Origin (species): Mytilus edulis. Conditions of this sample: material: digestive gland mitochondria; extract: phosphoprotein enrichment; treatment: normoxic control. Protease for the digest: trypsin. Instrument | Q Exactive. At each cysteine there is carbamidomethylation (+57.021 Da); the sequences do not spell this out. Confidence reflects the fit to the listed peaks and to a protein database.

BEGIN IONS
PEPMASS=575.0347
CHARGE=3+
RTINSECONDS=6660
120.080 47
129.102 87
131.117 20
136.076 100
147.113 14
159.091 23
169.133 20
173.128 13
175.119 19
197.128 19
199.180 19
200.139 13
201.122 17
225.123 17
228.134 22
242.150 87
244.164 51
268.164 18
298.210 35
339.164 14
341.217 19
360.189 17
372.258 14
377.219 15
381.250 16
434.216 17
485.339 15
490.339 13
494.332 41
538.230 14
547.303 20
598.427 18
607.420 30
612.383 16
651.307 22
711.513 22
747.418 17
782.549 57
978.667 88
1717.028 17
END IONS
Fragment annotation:
147.113 → y1 +K
244.164 → y2 +P
372.258 → y3 +K
485.339 → y4 +I
598.427 → y5 +L
711.513 → y6 +I
782.549 → y7 +A
978.667 → y9 +PV
242.150 → b2 +LQ
341.217 → b3 +V
129.102 → y1-H2O
225.123 → b2-NH3
169.133 → internal PV-CO
197.128 → internal PV
200.139 → internal QV-CO
228.134 → internal QV
268.164 → internal PVA
298.210 → internal AIL
360.189 → internal YPV
381.250 → internal PVAI
494.332 → internal PVAIL
607.420 → internal PVAILI
136.076 → immonium Y
Candidate sequences:
1. LQVAGLYPVAILIKPK	very high
Modified residues: none
Calculated mass: 1722.0808 Da
Precursor mass error: +0.9 ppm
Bond coverage: 10 of 15
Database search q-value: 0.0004
From protein: DLG1 (MEDL_20733, A0A8S3RHZ5)
Location: 800-815
Protein's organism: Mytilus edulis